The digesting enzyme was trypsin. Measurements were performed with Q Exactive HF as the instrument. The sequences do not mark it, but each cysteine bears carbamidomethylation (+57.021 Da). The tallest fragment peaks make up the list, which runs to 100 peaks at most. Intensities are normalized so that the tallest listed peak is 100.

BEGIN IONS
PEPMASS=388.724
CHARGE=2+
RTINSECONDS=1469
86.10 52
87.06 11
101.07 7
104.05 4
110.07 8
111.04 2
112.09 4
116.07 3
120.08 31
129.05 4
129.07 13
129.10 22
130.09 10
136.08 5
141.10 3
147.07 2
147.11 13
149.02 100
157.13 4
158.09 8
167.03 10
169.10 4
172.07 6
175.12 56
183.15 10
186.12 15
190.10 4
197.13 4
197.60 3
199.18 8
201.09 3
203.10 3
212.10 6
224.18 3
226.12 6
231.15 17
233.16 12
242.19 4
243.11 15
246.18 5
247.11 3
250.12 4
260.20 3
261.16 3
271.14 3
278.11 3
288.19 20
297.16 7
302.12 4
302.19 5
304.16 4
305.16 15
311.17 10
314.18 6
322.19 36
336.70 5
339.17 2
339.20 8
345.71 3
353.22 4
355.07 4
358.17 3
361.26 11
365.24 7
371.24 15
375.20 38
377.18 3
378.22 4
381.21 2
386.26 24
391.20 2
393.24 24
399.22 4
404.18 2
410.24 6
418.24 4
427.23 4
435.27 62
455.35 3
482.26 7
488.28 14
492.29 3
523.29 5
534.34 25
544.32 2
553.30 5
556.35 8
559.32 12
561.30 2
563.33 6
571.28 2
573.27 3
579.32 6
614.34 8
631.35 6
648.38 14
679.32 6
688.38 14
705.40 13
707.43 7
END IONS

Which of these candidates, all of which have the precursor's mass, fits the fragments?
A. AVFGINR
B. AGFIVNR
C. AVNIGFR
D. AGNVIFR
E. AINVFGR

D = AGNVIFR. Matches among the b and y ions: 4 for A, 5 for B, 4 for C, 8 for D and 2 for E.

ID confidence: 99%
Annotation: {"y(1)": 175.12, "y(2)": 322.19, "y(3)": 435.27, "y(4)": 534.34, "y(5)": 648.38, "y(6)": 705.40, "b(2)": 129.07, "b(3)": 243.11, "y(1)-17": 158.09, "y(2)-17": 305.16, "y(3)-17": 418.24, "y(5)-17": 631.35, "y(6)-17": 688.38, "a(2)": 101.07, "GNV internal": 271.14, "imm L/I": 86.10, "imm N": 87.06, "imm R-17": 112.09, "imm F": 120.08}